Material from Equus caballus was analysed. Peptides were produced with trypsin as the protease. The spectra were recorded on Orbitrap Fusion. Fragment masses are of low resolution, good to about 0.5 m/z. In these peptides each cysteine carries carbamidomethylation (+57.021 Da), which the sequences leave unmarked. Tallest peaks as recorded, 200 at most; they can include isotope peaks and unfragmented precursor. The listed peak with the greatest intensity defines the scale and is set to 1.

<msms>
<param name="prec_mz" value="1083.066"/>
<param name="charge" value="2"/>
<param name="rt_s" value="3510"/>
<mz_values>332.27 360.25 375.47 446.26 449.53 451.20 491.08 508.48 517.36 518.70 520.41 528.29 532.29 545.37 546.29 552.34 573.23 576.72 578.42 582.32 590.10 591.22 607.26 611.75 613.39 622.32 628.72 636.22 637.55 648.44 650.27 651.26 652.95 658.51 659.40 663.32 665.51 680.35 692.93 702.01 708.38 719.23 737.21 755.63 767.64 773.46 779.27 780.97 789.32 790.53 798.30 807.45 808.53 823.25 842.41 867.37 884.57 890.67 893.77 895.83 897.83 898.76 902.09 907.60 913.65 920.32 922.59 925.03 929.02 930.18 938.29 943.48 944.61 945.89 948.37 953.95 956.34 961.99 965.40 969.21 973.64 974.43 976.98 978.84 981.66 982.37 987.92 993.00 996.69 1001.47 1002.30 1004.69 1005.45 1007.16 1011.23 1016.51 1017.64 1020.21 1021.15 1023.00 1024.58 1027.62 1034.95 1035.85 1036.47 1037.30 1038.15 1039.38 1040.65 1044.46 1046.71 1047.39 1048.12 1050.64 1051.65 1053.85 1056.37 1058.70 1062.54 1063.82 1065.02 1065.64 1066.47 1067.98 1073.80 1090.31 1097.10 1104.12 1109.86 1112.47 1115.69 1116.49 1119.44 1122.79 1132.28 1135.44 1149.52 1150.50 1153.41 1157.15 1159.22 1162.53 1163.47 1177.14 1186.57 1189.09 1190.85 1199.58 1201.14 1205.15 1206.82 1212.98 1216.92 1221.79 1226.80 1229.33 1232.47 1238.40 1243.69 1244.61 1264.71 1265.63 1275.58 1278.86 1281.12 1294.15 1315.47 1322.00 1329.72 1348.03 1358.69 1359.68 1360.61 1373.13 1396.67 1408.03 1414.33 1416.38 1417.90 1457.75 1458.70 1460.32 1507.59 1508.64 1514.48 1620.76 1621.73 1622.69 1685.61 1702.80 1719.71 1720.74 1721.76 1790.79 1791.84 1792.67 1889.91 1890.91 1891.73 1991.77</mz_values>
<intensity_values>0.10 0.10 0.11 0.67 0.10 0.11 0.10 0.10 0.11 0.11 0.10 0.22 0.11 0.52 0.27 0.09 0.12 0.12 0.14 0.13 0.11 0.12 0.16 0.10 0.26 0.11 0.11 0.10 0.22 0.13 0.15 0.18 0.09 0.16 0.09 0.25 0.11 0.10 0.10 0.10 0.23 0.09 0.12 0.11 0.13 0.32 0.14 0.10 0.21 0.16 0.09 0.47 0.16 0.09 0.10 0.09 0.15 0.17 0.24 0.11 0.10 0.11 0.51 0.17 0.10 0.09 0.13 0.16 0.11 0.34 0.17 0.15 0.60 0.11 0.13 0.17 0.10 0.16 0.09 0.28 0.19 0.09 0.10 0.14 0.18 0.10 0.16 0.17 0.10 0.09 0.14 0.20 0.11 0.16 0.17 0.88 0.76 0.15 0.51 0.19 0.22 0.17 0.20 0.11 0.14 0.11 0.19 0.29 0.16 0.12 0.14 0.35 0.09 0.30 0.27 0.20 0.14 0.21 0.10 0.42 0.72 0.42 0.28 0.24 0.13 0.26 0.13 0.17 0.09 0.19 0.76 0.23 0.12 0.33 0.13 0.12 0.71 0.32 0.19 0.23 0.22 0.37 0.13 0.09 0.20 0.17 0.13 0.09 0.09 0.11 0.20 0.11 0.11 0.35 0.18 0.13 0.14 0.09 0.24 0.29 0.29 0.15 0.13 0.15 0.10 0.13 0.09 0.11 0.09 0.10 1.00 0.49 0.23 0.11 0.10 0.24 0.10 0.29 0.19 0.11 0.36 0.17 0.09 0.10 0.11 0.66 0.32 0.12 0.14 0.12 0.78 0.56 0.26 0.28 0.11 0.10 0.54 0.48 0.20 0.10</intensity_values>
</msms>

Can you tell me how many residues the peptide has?
19 amino acid residues.

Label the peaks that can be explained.
m/z 545.37: y5
m/z 658.51: y6
m/z 773.46: y7
m/z 1016.51: y9
m/z 1115.69: y10
m/z 1243.69: y11
m/z 1358.69: y12
m/z 1457.75: y13
m/z 1620.76: y14
m/z 708.38: b6
m/z 807.45: b7
m/z 922.59: b8
m/z 1149.52: b10
m/z 1507.59: b13
m/z 1790.79: b16
m/z 1889.91: b17
m/z 789.32: b7-H2O
m/z 680.35: a6
m/z 446.26: y4 or b4
m/z 528.29: b5-NH3 or y5-NH3
m/z 1702.80: b15-NH3 or y15-NH3
m/z 1719.71: y15 or b15
m/z 808.53: b7 isotope
m/z 1116.49: y10 isotope
m/z 1150.50: b10 isotope
m/z 1359.68: y12 isotope
m/z 1508.64: b13 isotope
m/z 1621.73: y14 isotope
m/z 1791.84: b16 isotope
m/z 1890.91: b17 isotope

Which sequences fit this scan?
GFIQVYVDQVDQDIVAVTR
Assignment confidence: confident
Not ruled out: nothing close